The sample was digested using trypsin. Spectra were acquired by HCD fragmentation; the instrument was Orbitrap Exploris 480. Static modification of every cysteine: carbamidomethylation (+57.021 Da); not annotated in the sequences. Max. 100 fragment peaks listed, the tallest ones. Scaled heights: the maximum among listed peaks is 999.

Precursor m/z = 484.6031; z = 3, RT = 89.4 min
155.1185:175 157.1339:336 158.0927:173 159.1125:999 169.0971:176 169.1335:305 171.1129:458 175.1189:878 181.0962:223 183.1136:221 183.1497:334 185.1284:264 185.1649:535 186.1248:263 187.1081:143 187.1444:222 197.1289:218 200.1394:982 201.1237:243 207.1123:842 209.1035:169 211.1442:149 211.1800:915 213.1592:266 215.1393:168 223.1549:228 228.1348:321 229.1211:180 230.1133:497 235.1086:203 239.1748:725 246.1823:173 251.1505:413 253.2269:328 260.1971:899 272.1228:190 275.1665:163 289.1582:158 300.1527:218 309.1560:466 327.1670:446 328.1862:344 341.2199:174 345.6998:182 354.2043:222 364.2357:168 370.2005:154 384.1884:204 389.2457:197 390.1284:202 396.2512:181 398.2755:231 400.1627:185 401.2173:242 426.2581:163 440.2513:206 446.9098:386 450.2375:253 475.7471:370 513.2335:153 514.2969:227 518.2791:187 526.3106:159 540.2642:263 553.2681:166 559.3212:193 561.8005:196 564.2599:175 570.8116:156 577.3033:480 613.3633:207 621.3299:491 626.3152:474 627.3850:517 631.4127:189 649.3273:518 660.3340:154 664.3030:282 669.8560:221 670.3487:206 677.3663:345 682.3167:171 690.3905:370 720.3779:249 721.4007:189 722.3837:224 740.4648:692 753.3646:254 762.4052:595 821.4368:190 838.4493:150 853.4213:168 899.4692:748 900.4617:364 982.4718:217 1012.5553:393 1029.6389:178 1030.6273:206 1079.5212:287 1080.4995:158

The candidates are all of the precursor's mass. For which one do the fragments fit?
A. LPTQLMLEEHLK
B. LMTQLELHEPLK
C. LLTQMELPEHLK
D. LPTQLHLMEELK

Best fit: D
Count of matched b and y ions: 9 for A, 2 for B, 2 for C and 15 for D.

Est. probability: 99%
Ion assignments:
* 183.1497 = a2
* 211.1442 = b2
* 260.1971 = y2
* 345.6998 = b6²⁺
* 389.2457 = y3
* 440.2513 = b4
* 446.9098 = y11³⁺
* 450.2375 = y7²⁺
* 518.2791 = y4
* 561.8005 = y9-H2O²⁺
* 570.8116 = y9²⁺
* 621.3299 = y10²⁺
* 649.3273 = y5
* 669.8560 = y11²⁺
* 690.3905 = b6
* 762.4052 = y6
* 899.4692 = y7
* 1012.5553 = y8